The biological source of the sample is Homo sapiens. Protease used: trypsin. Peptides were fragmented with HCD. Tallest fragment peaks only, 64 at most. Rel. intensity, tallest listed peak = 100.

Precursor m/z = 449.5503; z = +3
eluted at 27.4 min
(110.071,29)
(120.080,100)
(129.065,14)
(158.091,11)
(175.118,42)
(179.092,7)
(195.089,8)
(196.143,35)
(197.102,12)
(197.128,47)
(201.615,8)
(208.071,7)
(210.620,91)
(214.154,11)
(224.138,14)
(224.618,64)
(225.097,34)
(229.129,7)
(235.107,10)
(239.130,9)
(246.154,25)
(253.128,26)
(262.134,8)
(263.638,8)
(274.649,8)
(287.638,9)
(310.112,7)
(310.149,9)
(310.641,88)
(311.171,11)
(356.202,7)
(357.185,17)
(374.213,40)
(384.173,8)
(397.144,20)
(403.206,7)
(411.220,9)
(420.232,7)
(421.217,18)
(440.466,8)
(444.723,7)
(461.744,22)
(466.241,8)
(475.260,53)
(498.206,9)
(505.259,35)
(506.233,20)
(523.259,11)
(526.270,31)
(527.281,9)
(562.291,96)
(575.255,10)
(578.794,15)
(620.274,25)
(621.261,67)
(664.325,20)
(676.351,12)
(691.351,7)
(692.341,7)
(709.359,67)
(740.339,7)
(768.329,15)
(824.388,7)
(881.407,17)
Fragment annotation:
175.118 → y1 +R
246.154 → y2 +A
374.213 → y3 +Q
475.260 → y4 +T
562.291 → y5 +S
709.359 → y6 +F
824.388 → y7 +N[+0.9840]
881.407 → y8 +G
466.241 → b4
523.259 → b5 +G
262.134 → b5(2+)
158.091 → y1-NH3
229.129 → y2-NH3
356.202 → y3-H2O
357.185 → y3-NH3
691.351 → y6-H2O
224.138 → b2-H2O
311.171 → b3-H2O
224.618 → b4-H2O(2+)
506.233 → b5-NH3
253.128 → b5-H2O(2+)
620.274 → b6-H2O
621.261 → b6-NH3
310.641 → b6-H2O(2+)
768.329 → b7-NH3
384.173 → b7-H2O(2+)
214.154 → a2
195.089 → internal HG
197.102 → internal SH-CO
225.097 → internal SH
235.107 → internal FS
310.112 → internal HGN[+0.9840]
397.144 → internal SHGN[+0.9840]
110.071 → H immonium
120.080 → F immonium
Top hit: QISHGN[+0.9840]FSTQAR (prob. 0.99)
Elemental formula: C56H87N19O20 | Calculated monoisotopic mass: 1345.6375 Da | Precursor mass error: -6.2 ppm | Bonds covered: 8 of 11 | Species: Homo sapiens | Precursor neutral mass: 1345.629 Da